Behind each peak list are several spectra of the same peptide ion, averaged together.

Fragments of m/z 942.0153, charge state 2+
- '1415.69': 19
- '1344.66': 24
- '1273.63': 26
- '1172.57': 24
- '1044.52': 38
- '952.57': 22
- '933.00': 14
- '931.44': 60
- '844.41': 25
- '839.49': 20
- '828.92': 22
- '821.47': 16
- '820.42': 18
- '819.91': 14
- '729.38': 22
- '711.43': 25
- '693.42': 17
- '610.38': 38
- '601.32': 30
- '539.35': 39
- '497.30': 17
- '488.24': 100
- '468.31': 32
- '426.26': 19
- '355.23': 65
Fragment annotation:
355.23,b3
426.26,internal-IQIA
468.31,b4
488.24,y4
539.35,b5
601.32,y5
610.38,b6
693.42,b7-H2O
711.43,b7
729.38,y6
819.91,y15-H2O++
820.42,y15-NH3++
821.47,b8-H2O
828.92,y15++
839.49,b8
844.41,y7
931.44,y8
933.00,precursor-H2O++
952.57,b9
1044.52,y9
1172.57,y10
1273.63,y11
1344.66,y12
1415.69,y13
Interpretation: LIQIAATQLSDQLPESR
Estimated confidence: 99%
Elemental formula: C81H139N23O28; Calculated monoisotopic mass: 1882.0160 Da; Order not fixed by the main ion series: P14-R17

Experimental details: Species sampled: Zea mays. Fragmentation mode: CID.